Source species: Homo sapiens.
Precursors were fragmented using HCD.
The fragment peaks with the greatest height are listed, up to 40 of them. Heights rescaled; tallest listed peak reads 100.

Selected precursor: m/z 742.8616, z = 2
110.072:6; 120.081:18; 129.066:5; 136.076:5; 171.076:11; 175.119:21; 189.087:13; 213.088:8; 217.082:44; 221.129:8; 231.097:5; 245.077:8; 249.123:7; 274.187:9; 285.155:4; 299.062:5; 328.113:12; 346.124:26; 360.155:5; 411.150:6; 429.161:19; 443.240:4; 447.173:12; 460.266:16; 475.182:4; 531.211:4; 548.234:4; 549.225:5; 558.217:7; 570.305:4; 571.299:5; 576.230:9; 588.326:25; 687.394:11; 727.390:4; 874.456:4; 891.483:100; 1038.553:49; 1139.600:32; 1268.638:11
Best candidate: TDETFFGVQWVR (near certain)
Formula: C69H97N17O20
Monoisotopic mass: 1483.7096 Da
Mass error: -0.6 ppm
Share of listed intensity explained: 88%
Bond coverage: 9 of 11
Source protein: CD70 antigen (CD70, P32970)
Position in protein: 181-192
Species: Homo sapiens
Residues the ladder does not order: T1-D2, F6-G7
Ions assigned:
110.072:6 unassigned; 120.081:18 immonium F; 129.066:5 unassigned; 136.076:5 unassigned; 171.076:11 unassigned; 175.119:21 y1; 189.087:13 a2; 213.088:8 int ET-H2O; 217.082:44 b2; 221.129:8 int TF-CO; 231.097:5 int ET; 245.077:8 int DE; 249.123:7 int TF; 274.187:9 y2; 285.155:4 int GVQ; 299.062:5 unassigned; 328.113:12 b3-H2O; 346.124:26 b3; 360.155:5 unassigned; 411.150:6 unassigned; 429.161:19 b4-H2O; 443.240:4 y3-NH3; 447.173:12 b4; 460.266:16 y3; 475.182:4 unassigned; 531.211:4 unassigned; 548.234:4 unassigned; 549.225:5 unassigned; 558.217:7 unassigned; 570.305:4 y9²⁺; 571.299:5 y4-NH3; 576.230:9 b5-H2O; 588.326:25 y4; 687.394:11 y5; 727.390:4 y6-NH3; 874.456:4 y7-NH3; 891.483:100 y7; 1038.553:49 y8; 1139.600:32 y9; 1268.638:11 y10